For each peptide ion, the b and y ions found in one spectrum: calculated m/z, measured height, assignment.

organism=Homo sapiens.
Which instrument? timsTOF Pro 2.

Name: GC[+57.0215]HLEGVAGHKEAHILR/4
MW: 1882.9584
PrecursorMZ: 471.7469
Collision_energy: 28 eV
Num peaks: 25
269.677 222 y4^2
288.203 214 y2
305.195 185 y5^2
355.118 431 b3
377.171 233 b7^2
401.287 698 y3
433.764 280 y7^2
468.202 127 b4
502.293 999 y8^2
530.804 230 y9^2
538.346 500 y4
566.323 602 y10^2
573.777 58 b11^2
597.245 206 b5
609.383 571 y5
615.857 55 y11^2
644.368 164 y12^2
654.266 169 b6
708.889 172 y13^2
738.426 196 y6
753.335 180 b7
866.521 412 y7
1003.580 124 y8
1060.601 116 y9
1131.638 87 y10

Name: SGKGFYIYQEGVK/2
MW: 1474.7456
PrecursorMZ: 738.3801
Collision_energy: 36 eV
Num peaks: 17
273.156 999 b3
303.203 519 y3
330.177 637 b4
432.245 98 y4
477.246 813 b5
560.304 421 y5
640.309 666 b6
723.367 372 y6
753.393 421 b7
836.451 333 y7
916.456 294 b8
999.515 764 y8
1044.515 401 b9
1146.583 490 y9
1173.557 225 b10
1203.604 607 y10
1329.647 108 b12

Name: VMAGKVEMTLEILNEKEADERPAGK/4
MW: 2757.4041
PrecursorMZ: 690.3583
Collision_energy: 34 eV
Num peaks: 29
275.171 316 y3
329.188 698 y6^2
372.224 147 y4
422.220 360 y8^2
487.270 294 b5
528.325 779 y5
530.780 191 b10^2
550.788 999 y10^2
586.338 375 b6
595.301 184 b11^2
657.368 448 y6
672.331 389 y12^2
715.381 345 b7
728.873 566 y13^2
772.395 294 y7
785.415 147 y14^2
843.432 81 y8
849.936 287 y15^2
947.469 492 b9
957.002 345 y17^2
972.474 73 y9
1022.523 250 y18^2
1051.529 250 b19^2
1060.553 389 b10
1100.569 176 y10
1136.578 580 y20^2
1189.596 272 b11
1229.612 169 y11
1343.655 73 y12

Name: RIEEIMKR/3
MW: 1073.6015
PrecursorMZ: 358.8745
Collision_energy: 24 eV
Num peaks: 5
270.192 250 b2
399.235 614 b3
434.254 999 y3
528.278 801 b4
547.338 302 y4

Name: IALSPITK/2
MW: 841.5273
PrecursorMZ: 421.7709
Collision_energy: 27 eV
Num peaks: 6
248.160 258 y2
361.245 75 y3
458.297 999 y4
545.329 313 y5
658.413 510 y6
729.451 136 y7

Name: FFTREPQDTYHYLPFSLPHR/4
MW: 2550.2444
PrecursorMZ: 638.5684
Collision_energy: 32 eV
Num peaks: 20
295.144 125 b2
409.231 999 y3
427.238 908 y7^2
522.315 431 y4
561.764 511 b9^2
609.347 624 y5
633.841 647 y10^2
681.336 772 b5
711.826 942 b11^2
756.415 522 y6
793.357 556 b12^2
849.899 340 b13^2
853.468 659 y7
966.552 136 y8
1015.476 284 b16^2
1021.474 170 b8
1122.521 545 b9
1285.585 159 b10
1422.644 636 b11
1585.707 647 b12

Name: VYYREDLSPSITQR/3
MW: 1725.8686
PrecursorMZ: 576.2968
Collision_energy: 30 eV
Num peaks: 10
394.717 523 y7^2
404.225 745 y3
517.309 729 y4
582.303 174 b4
604.341 999 y5
701.394 349 y6
732.876 317 y12^2
826.373 777 b6
939.457 983 b7
1026.489 349 b8

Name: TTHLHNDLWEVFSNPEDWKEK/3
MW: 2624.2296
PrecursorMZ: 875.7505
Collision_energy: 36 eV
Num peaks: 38
340.162 68 b3
404.250 82 y3
453.246 320 b4
466.230 428 y7^2
466.733 714 b8^2
523.251 394 y8^2
559.773 258 b9^2
566.767 367 y9^2
590.330 550 y4
624.294 999 b10^2
640.301 659 y10^2
673.828 632 b11^2
689.836 245 y11^2
704.347 68 b6
705.357 68 y5
747.362 272 b12^2
754.357 401 y12^2
790.878 387 b13^2
819.374 156 b7
834.399 224 y6
847.396 95 y13^2
847.900 387 b14^2
931.452 374 y7
932.458 482 b8
961.452 387 y15^2
1018.461 306 b17^2
1045.495 68 y8
1087.003 217 y17^2
1118.538 231 b9
1132.527 619 y9
1212.074 68 y19^2
1240.069 150 b20^2
1247.580 217 b10
1279.595 150 y10
1346.649 251 b11
1378.664 136 y11
1507.706 496 y12
1694.792 292 b14

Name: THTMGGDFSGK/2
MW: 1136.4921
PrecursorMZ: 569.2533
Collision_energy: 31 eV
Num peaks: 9
239.114 786 b2
291.166 344 y3
340.162 344 b3
438.235 704 y4
585.245 164 b6
667.305 999 y7
700.272 164 b7
798.345 557 y8
899.393 802 y9

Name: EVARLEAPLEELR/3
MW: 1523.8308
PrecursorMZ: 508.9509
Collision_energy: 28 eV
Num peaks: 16
288.203 393 y2
378.716 338 y6^2
417.246 503 y3
433.740 440 b8^2
546.288 511 y4
569.341 385 b5
613.349 236 y10^2
648.867 645 y11^2
659.372 732 y5
698.383 425 b6
698.401 346 y12^2
756.425 621 y6
769.420 999 b7
827.462 79 y7
979.557 87 b9
1069.589 79 y9

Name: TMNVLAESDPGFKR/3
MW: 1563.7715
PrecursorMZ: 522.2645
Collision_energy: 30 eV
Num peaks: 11
302.682 760 y5^2
303.214 164 y2
347.138 358 b3
450.282 567 y3
503.751 641 y9^2
507.304 835 y4
604.357 984 y5
719.383 701 y6
806.416 999 y7
935.458 760 y8
1119.579 149 y10

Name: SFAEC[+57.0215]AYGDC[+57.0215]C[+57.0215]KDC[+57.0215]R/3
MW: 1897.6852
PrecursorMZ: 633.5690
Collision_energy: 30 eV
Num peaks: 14
335.150 392 y2
449.670 215 y6^2
507.184 722 y7^2
535.694 476 y8^2
578.271 169 y4
617.226 922 y9^2
652.744 999 y10^2
832.800 538 y13^2
898.333 100 y6
1013.360 154 y7
1070.381 330 y8
1233.445 77 y9
1304.482 200 y10
1464.512 85 y11

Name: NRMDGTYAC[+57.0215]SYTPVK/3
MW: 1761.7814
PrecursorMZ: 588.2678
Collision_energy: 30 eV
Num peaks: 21
338.148 168 b6^2
343.234 485 y3
419.679 106 b7^2
427.707 115 y7^2
444.282 365 y4
455.198 389 b8^2
463.226 279 y8^2
517.219 211 b4
574.240 226 b5
607.345 423 y5
660.261 245 b11^2
675.288 802 b6
694.377 999 y6
824.877 58 y14^2
838.351 447 b7
854.408 629 y7
909.388 384 b8
925.445 288 y8
1069.419 48 b9
1088.508 279 y9
1156.451 187 b10